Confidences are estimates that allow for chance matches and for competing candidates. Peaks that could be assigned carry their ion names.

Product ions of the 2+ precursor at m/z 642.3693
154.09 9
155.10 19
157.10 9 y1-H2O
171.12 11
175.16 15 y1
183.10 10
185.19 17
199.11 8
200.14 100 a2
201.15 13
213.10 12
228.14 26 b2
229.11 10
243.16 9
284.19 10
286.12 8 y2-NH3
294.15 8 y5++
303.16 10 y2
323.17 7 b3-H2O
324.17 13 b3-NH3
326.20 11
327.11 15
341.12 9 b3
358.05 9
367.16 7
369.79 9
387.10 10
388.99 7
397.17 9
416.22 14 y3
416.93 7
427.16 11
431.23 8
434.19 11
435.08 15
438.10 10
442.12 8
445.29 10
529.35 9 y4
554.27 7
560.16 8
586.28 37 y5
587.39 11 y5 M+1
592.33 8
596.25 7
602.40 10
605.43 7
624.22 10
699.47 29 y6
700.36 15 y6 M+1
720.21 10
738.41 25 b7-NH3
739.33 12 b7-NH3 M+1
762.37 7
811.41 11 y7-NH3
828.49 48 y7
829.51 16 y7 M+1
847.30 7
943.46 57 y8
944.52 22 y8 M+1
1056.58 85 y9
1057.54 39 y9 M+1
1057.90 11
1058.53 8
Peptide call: NILDELGLLQR (confident, 99%)
Elemental formula: C56H98N16O18
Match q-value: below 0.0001
Organism: Trichodesmium erythraeum
Measured neutral mass: 1282.724 Da

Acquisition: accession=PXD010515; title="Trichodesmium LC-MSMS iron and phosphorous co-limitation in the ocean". Species of origin: Trichodesmium erythraeum IMS101. Proteolysis was carried out with trypsin. Data acquired on Orbitrap Fusion. Fragment m/z values are accurate only to about 0.5.